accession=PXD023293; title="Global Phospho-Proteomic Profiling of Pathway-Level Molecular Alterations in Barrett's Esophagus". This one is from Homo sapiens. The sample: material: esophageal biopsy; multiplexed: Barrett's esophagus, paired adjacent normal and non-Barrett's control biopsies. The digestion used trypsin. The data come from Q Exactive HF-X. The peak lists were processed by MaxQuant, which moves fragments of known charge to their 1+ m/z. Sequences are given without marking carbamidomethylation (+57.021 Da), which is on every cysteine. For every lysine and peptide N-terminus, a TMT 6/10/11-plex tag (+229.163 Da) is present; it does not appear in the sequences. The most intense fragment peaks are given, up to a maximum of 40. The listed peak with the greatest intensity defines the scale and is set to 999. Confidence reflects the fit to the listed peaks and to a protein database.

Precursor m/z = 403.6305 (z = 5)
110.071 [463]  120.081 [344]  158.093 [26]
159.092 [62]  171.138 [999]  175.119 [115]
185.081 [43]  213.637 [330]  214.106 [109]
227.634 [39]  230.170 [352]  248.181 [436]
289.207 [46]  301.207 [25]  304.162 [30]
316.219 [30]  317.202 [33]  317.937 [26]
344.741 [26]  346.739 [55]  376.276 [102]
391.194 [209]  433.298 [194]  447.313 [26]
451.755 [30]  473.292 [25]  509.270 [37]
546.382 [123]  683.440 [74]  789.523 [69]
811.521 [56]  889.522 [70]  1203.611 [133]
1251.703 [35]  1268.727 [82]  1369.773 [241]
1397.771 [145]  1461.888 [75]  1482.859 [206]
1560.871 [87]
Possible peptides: {"SHKWDRELISER": "high, 99%"}
Formula: C83[13C]8H146N24[15N]2O25
Calculated mass: 2013.1162 Da
Precursor mass error: -0.0 ppm
Share of listed intensity explained: 40%
Cleavages seen: 10 of 11
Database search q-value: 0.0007
Protein match: Hemopexin (HPX, P02790)
Location: 78-89
Species: Homo sapiens
Order not shown by the fragments: none
Labelled peaks: y1 175.119; y2 304.162; y3 391.194; y7++ 451.755; y8++ 509.270; y9 1203.611; y10 1560.871; b1 317.202; b2++ 227.634; b3 811.521; b6 1268.727; b7 1397.771; y1-NH3 158.093; b6-NH3 1251.703; a1 289.207; a7 1369.773; immonium H 110.071; immonium W 159.092; tag ion 230.170